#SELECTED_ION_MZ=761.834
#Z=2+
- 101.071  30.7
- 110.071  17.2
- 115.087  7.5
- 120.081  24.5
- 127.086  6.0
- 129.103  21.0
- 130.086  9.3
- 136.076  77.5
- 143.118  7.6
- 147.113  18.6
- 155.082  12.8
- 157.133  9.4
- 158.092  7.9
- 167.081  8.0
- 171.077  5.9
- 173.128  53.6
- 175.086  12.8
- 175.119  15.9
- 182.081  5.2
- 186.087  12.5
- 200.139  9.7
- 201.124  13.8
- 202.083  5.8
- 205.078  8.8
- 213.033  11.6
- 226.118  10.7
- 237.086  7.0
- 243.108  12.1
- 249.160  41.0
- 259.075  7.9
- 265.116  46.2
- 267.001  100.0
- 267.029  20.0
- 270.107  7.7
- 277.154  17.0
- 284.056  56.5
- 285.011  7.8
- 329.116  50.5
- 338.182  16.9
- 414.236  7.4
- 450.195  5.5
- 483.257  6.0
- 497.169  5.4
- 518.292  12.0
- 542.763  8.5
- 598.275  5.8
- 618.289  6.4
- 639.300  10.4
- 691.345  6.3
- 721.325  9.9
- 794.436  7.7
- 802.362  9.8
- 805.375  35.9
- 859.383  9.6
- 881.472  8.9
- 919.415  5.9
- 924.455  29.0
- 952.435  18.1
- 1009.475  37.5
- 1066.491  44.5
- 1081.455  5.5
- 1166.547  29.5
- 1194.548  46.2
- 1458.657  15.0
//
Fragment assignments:
- y1, 182.081
- y2, 329.116
- b2, 277.154
- b5, 691.345
- b6, 805.375
- b7, 952.435
- b8, 1009.475
- b9, 1066.491
- b10, 1194.548
- y2-64, 265.116
- y4-64, 450.195
- y4-17, 497.169
- a2, 249.160
- a7, 924.455
- int(GGQ), 243.108
- Q immonium, 101.071
- F immonium, 120.081
- Y immonium, 136.076
Rank 1: IYERENFGGQM[+15.9949]Y (confidence 0.99)
Elemental formula: C67H95N17O22S | Peptide ends: one end was not made by the enzyme

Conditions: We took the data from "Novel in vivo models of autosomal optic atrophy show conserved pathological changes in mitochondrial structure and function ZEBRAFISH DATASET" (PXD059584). The sample was prepared from Danio rerio. Experimental condition: material: larval heads. Enzyme: trypsin. The spectra were recorded on Q Exactive. Note that fragments of known charge are reported as if singly charged.